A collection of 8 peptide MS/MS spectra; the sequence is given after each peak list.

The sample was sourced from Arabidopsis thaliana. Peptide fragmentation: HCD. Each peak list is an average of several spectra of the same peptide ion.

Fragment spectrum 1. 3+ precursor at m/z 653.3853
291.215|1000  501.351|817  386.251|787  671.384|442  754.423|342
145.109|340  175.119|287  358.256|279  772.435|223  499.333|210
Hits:
1) (+144.10)-GAIIGDTIVSGTEVPIK(+144.10) (probable)
Mods: an iTRAQ 4-plex tag on the N-terminus and an iTRAQ 4-plex tag on K17 | Cleavages seen: 6 of 16 | Organism: Arabidopsis thaliana
Explained peaks: 145.11 [cleaved tag], 291.22 [y(1)], 358.26 [a(3)], 386.25 [b(3)], 499.33 [b(4)], 501.35 [y(3)], 671.38 [b(6)], 754.42 [b(7)-H2O], 772.44 [b(7)]

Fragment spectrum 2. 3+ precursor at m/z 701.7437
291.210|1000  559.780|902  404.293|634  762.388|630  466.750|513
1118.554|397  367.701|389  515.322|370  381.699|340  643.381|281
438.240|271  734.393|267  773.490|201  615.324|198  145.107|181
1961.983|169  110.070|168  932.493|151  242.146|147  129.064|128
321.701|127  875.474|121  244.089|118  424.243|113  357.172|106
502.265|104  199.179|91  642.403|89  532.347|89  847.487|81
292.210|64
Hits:
1) (+144.10)-RAEGGFLGADVILQQLK(+144.10) (confident)
Mods: an iTRAQ 4-plex tag on the N-terminus and an iTRAQ 4-plex tag on K17 | Cleavages seen: 10 of 16 | Organism: Arabidopsis thaliana
Explained peaks: 129.06 [internal GA], 145.11 [cleaved tag], 242.15 [internal LQ], 244.09 [internal EGG], 291.21 [y(1)], 292.21 [y(1) M+1], 357.17 [internal LGAD], 381.70 [b(6) 2+], 404.29 [y(2)], 438.24 [b(7) 2+], 466.75 [b(8) 2+], 502.27 [b(9) 2+], 515.32 [y(3)-NH3], 532.35 [y(3)], 559.78 [b(10) 2+], 615.32 [b(5)], 642.40 [y(4)-H2O], 643.38 [y(4)-NH3], 734.39 [a(6)], 762.39 [b(6)], 773.49 [y(5)], 847.49 [a(7)], 875.47 [b(7)], 932.49 [b(8)], 1118.55 [b(10)]

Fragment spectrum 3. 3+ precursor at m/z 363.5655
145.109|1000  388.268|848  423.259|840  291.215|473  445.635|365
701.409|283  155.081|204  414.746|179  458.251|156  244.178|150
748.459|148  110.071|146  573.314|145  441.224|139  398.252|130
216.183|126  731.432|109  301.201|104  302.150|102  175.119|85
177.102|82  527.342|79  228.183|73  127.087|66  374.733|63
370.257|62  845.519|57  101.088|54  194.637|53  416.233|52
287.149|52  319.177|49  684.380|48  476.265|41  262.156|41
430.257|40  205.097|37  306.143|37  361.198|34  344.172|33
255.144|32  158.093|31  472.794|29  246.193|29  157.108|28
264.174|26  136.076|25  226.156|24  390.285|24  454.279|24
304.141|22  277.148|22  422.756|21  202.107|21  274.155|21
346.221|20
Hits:
1) (+144.10)-VPGFRPK(+144.10) (confident)
Mods: an iTRAQ 4-plex tag on the N-terminus and an iTRAQ 4-plex tag on K7 | Cleavages seen: 5 of 6 | Organism: Arabidopsis thaliana
Explained peaks: 127.09 [internal PG-CO], 145.11 [cleaved tag], 155.08 [internal PG], 177.10 [internal GF-CO], 194.64 [y(2) 2+], 205.10 [internal GF], 216.18 [a(1)], 244.18 [b(1)], 264.17 [y(3)-NH3 2+], 291.22 [y(1)], 302.15 [internal PGF], 346.22 [y(4) 2+], 361.20 [internal GFR], 370.26 [a(3)], 374.73 [y(5) 2+], 388.27 [y(2)], 398.25 [b(3)], 414.75 [y(6)-NH3 2+], 423.26 [y(6) 2+], 458.25 [internal PGFR], 527.34 [y(3)-NH3], 731.43 [y(5)-NH3], 748.46 [y(5)], 845.52 [y(6)]

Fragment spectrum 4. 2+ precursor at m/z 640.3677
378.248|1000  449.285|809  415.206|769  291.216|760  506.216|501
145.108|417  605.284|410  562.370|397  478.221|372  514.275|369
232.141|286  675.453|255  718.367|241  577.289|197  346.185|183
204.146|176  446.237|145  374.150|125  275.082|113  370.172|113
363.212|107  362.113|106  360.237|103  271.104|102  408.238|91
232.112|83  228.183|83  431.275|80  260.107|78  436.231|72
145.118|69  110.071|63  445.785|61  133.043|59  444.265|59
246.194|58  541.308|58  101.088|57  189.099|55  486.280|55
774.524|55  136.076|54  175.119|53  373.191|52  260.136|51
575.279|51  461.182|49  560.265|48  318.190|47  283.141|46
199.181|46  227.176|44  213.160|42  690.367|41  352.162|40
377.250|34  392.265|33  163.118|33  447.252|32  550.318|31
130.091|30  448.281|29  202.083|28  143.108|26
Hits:
1) (+144.10)-SNC(+57.02)VIIASK(+144.10) (confident)
Mods: an iTRAQ 4-plex tag on the N-terminus, carbamidomethylation on C3 and an iTRAQ 4-plex tag on K9 | Cleavages seen: 8 of 8 | Organism: Arabidopsis thaliana
Explained peaks: 133.04 [Imm-C(cam)], 145.11 [cleaved tag], 199.18 [internal II-CO], 204.15 [a(1)], 213.16 [internal VI], 227.18 [internal II], 232.11 [internal C(+57.02)V-CO], 232.14 [b(1)], 260.11 [internal C(+57.02)V], 275.08 [internal NC(+57.02)], 291.22 [y(1)], 318.19 [a(2)], 346.19 [b(2)], 360.24 [y(2)-H2O], 373.19 [internal C(+57.02)VI], 374.15 [internal NC(+57.02)V], 378.25 [y(2)], 431.28 [y(3)-H2O], 449.29 [y(3)], 478.22 [a(3)], 486.28 [internal C(+57.02)VII], 506.22 [b(3)], 562.37 [y(4)], 577.29 [a(4)], 605.28 [b(4)], 675.45 [y(5)], 690.37 [a(5)], 718.37 [b(5)], 774.52 [y(6)]

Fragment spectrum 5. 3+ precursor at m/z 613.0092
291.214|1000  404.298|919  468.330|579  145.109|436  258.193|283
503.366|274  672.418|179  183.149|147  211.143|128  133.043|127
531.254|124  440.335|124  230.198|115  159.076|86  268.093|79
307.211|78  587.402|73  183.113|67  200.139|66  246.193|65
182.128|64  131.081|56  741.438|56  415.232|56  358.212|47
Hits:
1) (+144.10)-LPLFGC(+57.02)TDSAQVLK(+144.10) (probable)
Mods: an iTRAQ 4-plex tag on the N-terminus, carbamidomethylation on C6 and an iTRAQ 4-plex tag on K14 | Cleavages seen: 6 of 13
Explained peaks: 131.08 [internal SA-CO], 133.04 [Imm-C(cam)], 145.11 [cleaved tag], 159.08 [internal SA], 183.15 [internal PL-CO], 211.14 [internal PL], 230.20 [a(1)], 258.19 [b(1)], 291.21 [y(1)], 358.21 [internal PLF], 404.30 [y(2)], 415.23 [internal PLFG], 440.34 [a(3)], 468.33 [b(3)], 503.37 [y(3)], 672.42 [b(5)]

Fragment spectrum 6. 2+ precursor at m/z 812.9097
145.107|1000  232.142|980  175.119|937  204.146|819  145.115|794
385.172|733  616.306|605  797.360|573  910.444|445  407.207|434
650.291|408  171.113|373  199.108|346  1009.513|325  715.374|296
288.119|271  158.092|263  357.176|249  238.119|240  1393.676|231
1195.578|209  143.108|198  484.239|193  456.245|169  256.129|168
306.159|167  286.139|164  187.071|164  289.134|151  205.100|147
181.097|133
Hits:
1) (+144.10)-SPTGEVIFGGETMR (confident)
Mods: an iTRAQ 4-plex tag on the N-terminus | Cleavages seen: 9 of 13 | Organism: Arabidopsis thaliana
Explained peaks: 145.11 [cleaved tag], 158.09 [y(1)-NH3], 171.11 [internal PT-CO], 175.12 [y(1)], 181.10 [internal PT-H2O], 187.07 [internal GE], 199.11 [internal PT], 204.15 [a(1)], 205.10 [internal FG], 232.14 [b(1)], 238.12 [internal PTG-H2O], 256.13 [internal PTG], 286.14 [internal GEV], 288.12 [internal TGE], 289.13 [y(2)-NH3], 306.16 [y(2)], 385.17 [internal PTGE], 407.21 [y(3)], 484.24 [internal PTGEV], 616.31 [b(5)], 650.29 [y(6)], 715.37 [b(6)], 797.36 [y(7)], 910.44 [y(8)], 1009.51 [y(9)], 1195.58 [y(11)], 1393.68 [y(13)]

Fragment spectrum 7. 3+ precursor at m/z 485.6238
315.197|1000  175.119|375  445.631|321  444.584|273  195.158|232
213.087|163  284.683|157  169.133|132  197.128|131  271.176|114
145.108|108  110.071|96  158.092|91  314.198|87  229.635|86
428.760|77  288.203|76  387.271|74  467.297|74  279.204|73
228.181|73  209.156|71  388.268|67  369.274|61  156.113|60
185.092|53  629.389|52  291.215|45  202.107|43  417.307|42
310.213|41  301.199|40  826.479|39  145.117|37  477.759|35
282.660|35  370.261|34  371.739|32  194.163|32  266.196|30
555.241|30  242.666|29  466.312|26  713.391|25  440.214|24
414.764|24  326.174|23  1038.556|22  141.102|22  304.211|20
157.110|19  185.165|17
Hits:
1) (+144.10)-K(+144.10)PDLNDPVLR (confident)
Mods: an iTRAQ 4-plex tag on the N-terminus and an iTRAQ 4-plex tag on K1 | Cleavages seen: 8 of 9 | Organism: Arabidopsis thaliana
Explained peaks: 145.11 [cleaved tag], 157.11 [y(1)-H2O], 158.09 [y(1)-NH3], 169.13 [internal PV-CO], 175.12 [y(1)], 185.09 [internal PD-CO], 197.13 [internal PV], 209.16 [b(1) 2+], 213.09 [internal PD], 242.67 [y(4) 2+], 271.18 [y(2)-NH3], 288.20 [y(2)], 310.21 [internal PVL], 315.20 [b(3) 2+], 326.17 [internal PDL], 371.74 [b(4) 2+], 387.27 [y(3)], 417.31 [b(1)], 428.76 [b(5) 2+], 440.21 [internal PDLN], 466.31 [y(4)-H2O], 467.30 [y(4)-NH3], 477.76 [b(6)-NH3 2+], 555.24 [internal PDLND], 629.39 [b(3)], 713.39 [y(6)], 826.48 [y(7)], 1038.56 [y(9)]

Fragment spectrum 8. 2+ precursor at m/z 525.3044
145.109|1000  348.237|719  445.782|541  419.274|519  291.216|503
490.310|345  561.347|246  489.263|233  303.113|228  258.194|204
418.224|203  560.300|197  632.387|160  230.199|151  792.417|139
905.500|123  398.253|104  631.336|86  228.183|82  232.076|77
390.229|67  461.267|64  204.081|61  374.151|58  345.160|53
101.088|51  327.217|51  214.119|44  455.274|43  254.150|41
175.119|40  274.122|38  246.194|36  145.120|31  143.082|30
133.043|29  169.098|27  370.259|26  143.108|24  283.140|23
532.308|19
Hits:
1) (+144.10)-LC(+57.02)AAAAGK(+144.10) (confident)
Mods: an iTRAQ 4-plex tag on the N-terminus, carbamidomethylation on C2 and an iTRAQ 4-plex tag on K8 | Cleavages seen: 7 of 7 | Organism: Arabidopsis thaliana
Explained peaks: 133.04 [Imm-C(cam)], 143.08 [internal AA], 145.11 [cleaved tag], 204.08 [internal C(+57.02)A-CO], 214.12 [internal AAA], 230.20 [a(1)], 232.08 [internal C(+57.02)A], 258.19 [b(1)], 291.22 [y(1)], 303.11 [internal C(+57.02)AA], 348.24 [y(2)], 374.15 [internal C(+57.02)AAA], 390.23 [a(2)], 418.22 [b(2)], 419.27 [y(3)], 461.27 [a(3)], 489.26 [b(3)], 490.31 [y(4)], 532.31 [a(4)], 560.30 [b(4)], 561.35 [y(5)], 631.34 [b(5)], 632.39 [y(6)], 792.42 [y(7)]